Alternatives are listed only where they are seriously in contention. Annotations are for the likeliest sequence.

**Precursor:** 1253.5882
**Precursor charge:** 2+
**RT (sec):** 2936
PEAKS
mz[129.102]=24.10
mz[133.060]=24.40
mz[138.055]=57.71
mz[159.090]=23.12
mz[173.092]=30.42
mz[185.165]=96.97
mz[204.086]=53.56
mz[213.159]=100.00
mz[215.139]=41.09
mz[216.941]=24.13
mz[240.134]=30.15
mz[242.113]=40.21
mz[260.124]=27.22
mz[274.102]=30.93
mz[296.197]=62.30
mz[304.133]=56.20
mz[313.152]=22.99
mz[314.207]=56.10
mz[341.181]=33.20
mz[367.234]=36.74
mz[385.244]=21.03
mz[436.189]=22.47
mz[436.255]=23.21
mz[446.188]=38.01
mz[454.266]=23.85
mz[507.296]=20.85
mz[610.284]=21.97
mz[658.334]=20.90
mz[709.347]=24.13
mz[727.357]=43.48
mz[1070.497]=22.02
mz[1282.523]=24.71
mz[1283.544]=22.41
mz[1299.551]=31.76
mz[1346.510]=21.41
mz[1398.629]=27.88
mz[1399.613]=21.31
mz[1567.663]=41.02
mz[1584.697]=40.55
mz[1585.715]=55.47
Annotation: 133.06: y1+ +N | 436.19: y4+ +M[+15.9949]GV | 213.16: b2+ +VI | 314.21: b3+ +T | 385.24: b4+ +A | 658.33: b7+ +SAD | 1070.50: y10-CH4SO+ | 1398.63: y13-CH4SO+ | 296.20: b3-H2O+ | 367.23: b4-H2O+ | 454.27: b5-H2O+ | 727.36: b8-H2O+ | 185.17: a2+ | 242.11: int(TAS-H2O) | 260.12: int(TAS) | 274.10: int(SAD) | 304.13: int(M[+15.9949]GV) | 159.09: imm W
Rank 1: VITASADSIWVNDRDANNQM[+15.9949]GVN [90%]
Molecular formula: C103H164N32O39S
Monoisotopic mass: 2505.1554 Da
Mass error: +2.6 ppm
Explained intensity: 51%
Bonds covered: 6 of 22
Peptide ends: one end was not made by the enzyme
Order taken from the database: V1-I2, S5-D7, S8-Q19, M20-V22

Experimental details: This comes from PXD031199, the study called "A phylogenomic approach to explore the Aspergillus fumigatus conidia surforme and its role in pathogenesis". The sample: material: conidial surface peptides (trypsin shaving); medium: potato dextrose agar. The digestion used trypsin. Acquisition instrument: Q Exactive HF.